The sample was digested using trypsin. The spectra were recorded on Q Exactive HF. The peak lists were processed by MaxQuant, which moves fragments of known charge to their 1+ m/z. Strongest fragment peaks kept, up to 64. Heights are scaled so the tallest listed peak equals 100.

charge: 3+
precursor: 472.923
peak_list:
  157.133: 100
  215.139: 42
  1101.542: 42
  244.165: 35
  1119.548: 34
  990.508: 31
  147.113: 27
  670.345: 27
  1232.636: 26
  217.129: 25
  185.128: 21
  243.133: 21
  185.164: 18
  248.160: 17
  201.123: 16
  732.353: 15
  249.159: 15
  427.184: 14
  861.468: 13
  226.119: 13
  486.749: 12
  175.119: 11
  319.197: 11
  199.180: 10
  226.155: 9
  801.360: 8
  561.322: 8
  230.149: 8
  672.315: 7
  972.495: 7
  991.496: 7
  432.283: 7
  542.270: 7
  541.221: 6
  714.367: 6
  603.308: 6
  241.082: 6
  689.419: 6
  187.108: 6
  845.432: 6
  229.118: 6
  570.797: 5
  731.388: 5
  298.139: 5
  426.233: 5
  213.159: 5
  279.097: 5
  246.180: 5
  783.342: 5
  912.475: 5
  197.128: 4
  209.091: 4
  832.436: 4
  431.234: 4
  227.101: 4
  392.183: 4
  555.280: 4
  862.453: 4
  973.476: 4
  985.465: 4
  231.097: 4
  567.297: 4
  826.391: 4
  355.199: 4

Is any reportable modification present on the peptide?
No modification to report.

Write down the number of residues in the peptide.
Residues: 13.

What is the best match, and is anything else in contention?
AIIEEGDKEIATK - 99%

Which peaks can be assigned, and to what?
147.113,y(1)
248.160,y(2)
319.197,y(3)
432.283,y(4)
561.322,y(5)
689.419,y(6)
861.468,y(8)
431.234,y(8)(2+)
990.508,y(9)
1119.548,y(10)
1232.636,y(11)
185.128,b(2)
230.149,y(2)-18
972.495,y(9)-18
973.476,y(9)-17
486.749,y(9)-18(2+)
1101.542,y(10)-18
157.133,a(2)
215.139,internal IE-28
243.133,internal IE

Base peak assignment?
What appears at m/z 157.133 is a(2), namely the first 2 residues (AI), charge 1+, minus CO.

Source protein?
DnaJ homolog subfamily C member 13 (DNAJC13, O75165), residues 587 to 599.

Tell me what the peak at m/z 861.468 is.
Identity of m/z 861.468: y(8) - the last 8 residues (GDKEIATK), charge 1+.